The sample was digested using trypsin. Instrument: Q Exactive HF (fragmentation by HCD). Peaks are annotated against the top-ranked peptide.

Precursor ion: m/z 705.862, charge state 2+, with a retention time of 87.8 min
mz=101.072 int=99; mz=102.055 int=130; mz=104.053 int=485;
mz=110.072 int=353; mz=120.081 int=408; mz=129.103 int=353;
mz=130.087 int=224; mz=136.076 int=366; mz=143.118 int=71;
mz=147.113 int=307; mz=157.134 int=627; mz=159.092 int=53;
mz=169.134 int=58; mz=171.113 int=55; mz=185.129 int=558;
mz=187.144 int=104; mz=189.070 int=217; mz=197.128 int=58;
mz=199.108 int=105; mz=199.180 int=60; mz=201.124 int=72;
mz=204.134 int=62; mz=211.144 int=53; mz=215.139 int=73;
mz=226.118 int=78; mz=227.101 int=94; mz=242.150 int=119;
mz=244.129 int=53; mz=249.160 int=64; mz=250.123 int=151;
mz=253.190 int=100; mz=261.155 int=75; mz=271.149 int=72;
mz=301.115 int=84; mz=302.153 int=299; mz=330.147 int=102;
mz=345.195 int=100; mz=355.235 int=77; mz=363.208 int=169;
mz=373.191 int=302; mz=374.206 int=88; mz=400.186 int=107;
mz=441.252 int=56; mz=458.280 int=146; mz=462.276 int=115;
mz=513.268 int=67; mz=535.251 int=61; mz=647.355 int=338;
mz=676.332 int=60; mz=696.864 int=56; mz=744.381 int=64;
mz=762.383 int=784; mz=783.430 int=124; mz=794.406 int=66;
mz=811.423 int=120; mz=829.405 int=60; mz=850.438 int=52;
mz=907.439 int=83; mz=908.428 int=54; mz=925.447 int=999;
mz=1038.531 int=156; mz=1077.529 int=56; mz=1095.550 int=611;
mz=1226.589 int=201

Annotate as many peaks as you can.
925.45: y8, 762.38: y7, 157.13: a2, 1095.55: y10, 185.13: b2, 104.05: immonium M, 136.08: immonium Y, 129.10: y1-H2O, 647.36: y6, 147.11: y1, 373.19: b4, 302.15: internal-LMG, 130.09: y1-NH3, 189.07: internal-MG, 1226.59: y11, 363.21: y3, 1038.53: y9, 250.12: y2, 462.28: y4, 400.19: internal-N(+0.98)GQV, 345.20: y3-H2O, 101.07: immonium Q, 301.12: internal-N(+0.98)GQ, 143.12: internal-GL-CO, 171.11: internal-GL, 908.43: y8-NH3

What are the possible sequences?
ALMGLYN(+0.98)GQVLCK
Estimated probability: 0.99
Not ruled out: none close

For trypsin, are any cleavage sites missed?
Missed cleavages: none.

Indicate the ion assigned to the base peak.
m/z 925.447 represents y8, namely the last 8 residues (YNGQVLCK), charge 1+.

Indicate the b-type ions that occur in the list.
b2 and b4.